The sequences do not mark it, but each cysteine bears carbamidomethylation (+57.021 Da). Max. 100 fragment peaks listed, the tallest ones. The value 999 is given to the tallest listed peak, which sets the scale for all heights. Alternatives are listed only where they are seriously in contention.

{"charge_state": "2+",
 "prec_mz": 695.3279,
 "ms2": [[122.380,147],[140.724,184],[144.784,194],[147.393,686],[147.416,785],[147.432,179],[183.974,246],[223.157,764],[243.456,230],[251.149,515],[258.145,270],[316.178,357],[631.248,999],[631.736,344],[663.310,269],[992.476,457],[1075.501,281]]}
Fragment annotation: 992.476 is y8, 251.149 is b2 +HL, 258.145 is y2-H2O, 1075.501 is y9-CH4SO, 223.157 is a2
Leading candidate: HLM[Oxidation]PAQYQEEK
Match probability: 60%
Not ruled out: anything else - 40%
Neutral mass: 1388.641 Da

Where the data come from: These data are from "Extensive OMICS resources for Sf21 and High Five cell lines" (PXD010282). The study's record names Spodoptera frugiperda and Trichoplusia ni. Protease: trypsin. Fragments with a clear isotope pattern were recalculated as singly charged ions.